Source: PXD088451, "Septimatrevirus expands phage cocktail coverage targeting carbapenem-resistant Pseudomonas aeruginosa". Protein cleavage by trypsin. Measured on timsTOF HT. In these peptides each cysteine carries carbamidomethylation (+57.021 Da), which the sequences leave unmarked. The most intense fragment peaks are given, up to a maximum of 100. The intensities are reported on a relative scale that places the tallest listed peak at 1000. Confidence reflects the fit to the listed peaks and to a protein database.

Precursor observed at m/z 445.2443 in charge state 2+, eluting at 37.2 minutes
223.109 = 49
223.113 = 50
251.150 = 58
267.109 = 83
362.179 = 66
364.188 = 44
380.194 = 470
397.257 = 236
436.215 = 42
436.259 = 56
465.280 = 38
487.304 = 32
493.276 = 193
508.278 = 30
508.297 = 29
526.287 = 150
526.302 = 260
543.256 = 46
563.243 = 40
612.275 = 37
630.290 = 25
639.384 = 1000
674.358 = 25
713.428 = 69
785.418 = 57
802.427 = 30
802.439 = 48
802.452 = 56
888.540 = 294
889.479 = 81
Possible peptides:
- SYLEHLK (confident, 99%)
PTMs: none; Calculated monoisotopic mass: 888.4705 Da; Precursor mass error: +4.0 ppm; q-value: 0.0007; Residues the ladder does not order: L6-K7
Assigned peaks: a2 at 223.11, internal-HL at 251.15, internal-EH at 267.11, b3 at 364.19, internal-LEH at 380.19, y3 at 397.26, internal-LEHL at 493.28, y4 at 526.30, internal-YLEH at 543.26, b5-H2O at 612.28, b5 at 630.29, y5 at 639.38, y6-NH3 at 785.42, y6 at 802.45, p at 889.48